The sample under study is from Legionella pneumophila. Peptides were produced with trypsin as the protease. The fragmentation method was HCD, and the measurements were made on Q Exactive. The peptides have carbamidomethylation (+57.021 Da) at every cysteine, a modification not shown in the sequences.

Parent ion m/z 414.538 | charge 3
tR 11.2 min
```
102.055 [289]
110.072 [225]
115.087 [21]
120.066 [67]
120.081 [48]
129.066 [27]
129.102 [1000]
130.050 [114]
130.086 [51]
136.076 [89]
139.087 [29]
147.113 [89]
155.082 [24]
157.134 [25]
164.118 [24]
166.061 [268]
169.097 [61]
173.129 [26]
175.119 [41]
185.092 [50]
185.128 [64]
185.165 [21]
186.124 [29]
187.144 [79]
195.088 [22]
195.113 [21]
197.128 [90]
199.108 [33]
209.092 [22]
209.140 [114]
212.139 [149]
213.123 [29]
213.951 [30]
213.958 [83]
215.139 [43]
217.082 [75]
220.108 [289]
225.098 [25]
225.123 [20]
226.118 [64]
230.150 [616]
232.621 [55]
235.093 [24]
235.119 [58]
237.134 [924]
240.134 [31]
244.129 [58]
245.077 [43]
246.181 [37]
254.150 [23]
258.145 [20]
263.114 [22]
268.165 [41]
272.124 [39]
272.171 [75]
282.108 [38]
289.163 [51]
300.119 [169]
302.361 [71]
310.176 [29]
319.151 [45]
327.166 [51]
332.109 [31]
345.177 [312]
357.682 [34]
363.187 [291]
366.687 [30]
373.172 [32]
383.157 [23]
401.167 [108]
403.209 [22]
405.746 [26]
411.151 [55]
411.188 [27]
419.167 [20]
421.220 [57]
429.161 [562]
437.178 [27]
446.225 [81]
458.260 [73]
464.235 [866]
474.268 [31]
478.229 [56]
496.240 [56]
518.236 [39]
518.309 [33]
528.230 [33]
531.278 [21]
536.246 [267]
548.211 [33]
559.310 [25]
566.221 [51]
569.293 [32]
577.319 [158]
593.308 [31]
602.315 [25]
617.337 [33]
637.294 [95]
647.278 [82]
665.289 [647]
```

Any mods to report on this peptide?
None.

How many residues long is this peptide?
It contains 11 residues.

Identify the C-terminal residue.
Threonine, written T.

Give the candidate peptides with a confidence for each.
VHPSDEITKDT (very strong, 99%)

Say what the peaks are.
102.055 [y1-H2O], 110.072 [imm H], 120.066 [y1], 185.092 [internal PS], 187.144 [internal IT-CO], 197.128 [internal IT-H2O], 209.140 [a2], 212.139 [internal TK-H2O], 215.139 [internal IT], 217.082 [y2-H2O], 230.150 [internal TK], 232.621 [y4++], 235.093 [y2], 235.119 [internal HP], 237.134 [b2], 244.129 [internal KD], 245.077 [internal DE], 282.108 [internal PSD-H2O], 289.163 [y5++], 300.119 [internal PSD], 332.109 [internal SDE], 345.177 [y3-H2O], 363.187 [y3], 403.209 [b4-H2O], 421.220 [b4], 429.161 [internal PSDE], 437.178 [internal HPSD], 446.225 [y4-H2O], 458.260 [internal ITKD], 464.235 [y4], 518.236 [b5-H2O], 536.246 [b5], 559.310 [y5-H2O], 577.319 [y5], 637.294 [a6], 647.278 [b6-H2O], 665.289 [b6]

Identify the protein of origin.
Porin family protein (JBJ86_13455, A0AAN5T1Q9), residues 223 to 233; it is shared, with other genes numbering 3.